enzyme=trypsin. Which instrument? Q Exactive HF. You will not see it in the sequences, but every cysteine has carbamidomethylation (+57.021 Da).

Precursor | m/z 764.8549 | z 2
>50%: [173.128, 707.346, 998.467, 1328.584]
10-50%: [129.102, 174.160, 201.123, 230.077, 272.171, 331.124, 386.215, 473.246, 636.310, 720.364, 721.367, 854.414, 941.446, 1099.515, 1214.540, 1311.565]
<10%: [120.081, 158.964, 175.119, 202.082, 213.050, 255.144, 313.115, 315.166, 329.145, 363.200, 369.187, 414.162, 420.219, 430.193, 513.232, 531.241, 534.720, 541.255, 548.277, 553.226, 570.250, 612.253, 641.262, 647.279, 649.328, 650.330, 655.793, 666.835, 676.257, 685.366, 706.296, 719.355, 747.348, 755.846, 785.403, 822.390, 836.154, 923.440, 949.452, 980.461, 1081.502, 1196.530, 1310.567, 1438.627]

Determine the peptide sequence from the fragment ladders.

The precursor appears at m/z 764.8549 with charge 2+; its neutral mass is 1527.695 Da.

Take water plus a proton (19.018) as the start and read the y series from the C-terminus:
y1 175.119: +156.101 = R
y2 272.171: +97.052 = P
y3 386.215: +114.044 = N
y4 473.246: +87.031 = S
y5 636.310: +163.064 = Y
y6 707.346: +71.036 = A
y7 854.414: +147.068 = F
y8 941.446: +87.032 = S
y9 998.467: +57.021 = G
y10 1099.515: +101.048 = T
y11 1214.540: +115.025 = D
y12 1328.584: +114.044 = N
Whole peptide (MH+) minus the last y ion: 200.12 = a gap (could be L/I + S, or T + V, in either order)

b series from the N-terminal end, starting value H+ (1.007):
b2 201.123: +200.116 = a gap (could be L/I + S, or T + V, in either order)
b3 315.166: +114.043 = N
b4 430.193: +115.027 = D
b5 531.241: +101.048 = T

Together the steps give [200.116 Da]NDTGSFAYSNPR, with each open stretch written as its mass.

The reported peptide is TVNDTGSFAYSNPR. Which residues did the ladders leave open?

200.116: TV, 200.116 by calculation
Total: 1527.695 Da calculated, 1527.695 Da from the precursor.

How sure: very strong, 99%
Peak identities: 173.128 [a_2+]; 998.467 [y_9+]; 1328.584 [y_12+]; 707.346 [y_6+]; 636.310 [y_5+]; 1099.515 [y_10+]; 854.414 [y_7+]; 201.123 [b_2+]; 1214.540 [y_11+]; 941.446 [y_8+]; 473.246 [y_4+]; 272.171 [y_2+]; 230.077 [int ND]; 331.124 [int NDT]; 1311.565 [y_12-NH3+]; 386.215 [y_3+]; 430.193 [b_4+]; 315.166 [b_3+]; 175.119 [y_1+]; 120.081 [immonium F]; 541.255 [y_10-H2O++]; 255.144 [y_2-NH3+]; 1081.502 [y_10-H2O+]; 980.461 [y_9-H2O+]; 531.241 [b_5+]; 1196.530 [y_11-H2O+]; 202.082 [int SN]; 313.115 [int NDT-H2O]; 329.145 [int VND]; 755.846 [precursor-H2O++]; 923.440 [y_8-H2O+]; 655.793 [y_12-H2O++]; 513.232 [b_5-H2O+]; 570.250 [b_6-H2O+]; 1310.567 [y_12-H2O+]; 369.187 [y_3-NH3+]